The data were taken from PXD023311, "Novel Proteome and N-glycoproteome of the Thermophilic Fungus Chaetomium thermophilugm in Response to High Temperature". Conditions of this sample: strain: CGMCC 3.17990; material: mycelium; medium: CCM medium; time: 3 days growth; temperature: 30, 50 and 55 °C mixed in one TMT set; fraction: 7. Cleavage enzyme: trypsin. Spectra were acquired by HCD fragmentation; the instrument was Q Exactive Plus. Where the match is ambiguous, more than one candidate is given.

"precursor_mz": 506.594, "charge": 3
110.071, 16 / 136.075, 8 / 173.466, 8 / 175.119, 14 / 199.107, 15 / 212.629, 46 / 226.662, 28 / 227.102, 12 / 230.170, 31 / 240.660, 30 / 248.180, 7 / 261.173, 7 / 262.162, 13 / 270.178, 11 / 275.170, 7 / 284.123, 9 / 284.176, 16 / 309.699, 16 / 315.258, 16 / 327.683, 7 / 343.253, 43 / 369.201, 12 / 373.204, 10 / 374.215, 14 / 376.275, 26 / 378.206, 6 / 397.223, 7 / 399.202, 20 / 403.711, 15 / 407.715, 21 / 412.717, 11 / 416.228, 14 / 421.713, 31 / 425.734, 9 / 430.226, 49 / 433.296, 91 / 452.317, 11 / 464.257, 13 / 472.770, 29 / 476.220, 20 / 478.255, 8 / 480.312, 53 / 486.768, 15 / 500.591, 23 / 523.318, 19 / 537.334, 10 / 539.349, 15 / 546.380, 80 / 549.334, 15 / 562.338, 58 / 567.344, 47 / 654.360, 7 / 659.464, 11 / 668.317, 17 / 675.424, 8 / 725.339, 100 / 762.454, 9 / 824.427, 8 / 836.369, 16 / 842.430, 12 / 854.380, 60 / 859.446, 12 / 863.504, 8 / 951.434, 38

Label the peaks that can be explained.
y1 +R = 175.119, y3 +QA = 374.215, y5 +YM = 668.317, y6 +G = 725.339, y7 +E = 854.380, y8 +P = 951.434, y8^2 = 476.220, b1 +[+229.1629]-I = 343.253, b2 +H = 480.312, b2^2 = 240.660, b3 +S = 567.344, b3^2 = 284.176, b5^2 +PE = 397.223, b6^2 +G = 425.734, y7-H2O = 836.369, b3-H2O = 549.334, b3-H2O^2 = 275.170, a1 = 315.258, a2 = 452.317, a3 = 539.349, prec-H2O^3 = 500.591, PE-CO internal = 199.107, PE internal = 227.102, PEG internal = 284.123, Imm-H = 110.071, Imm-Y = 136.075, intact tag = 230.170

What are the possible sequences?
- [+229.1629]-IHSPEGYMQAR [very strong, 99%]

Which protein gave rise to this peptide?
nitric oxide dioxygenase (CTHT_0058780, G0SCY1, Chaetomium thermophilum), residues 192 to 202.

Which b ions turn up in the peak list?
b1, b2, b3, b5 and b6.

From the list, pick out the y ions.
y1, y3, y5, y6, y7 and y8.

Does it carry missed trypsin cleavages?
There are none.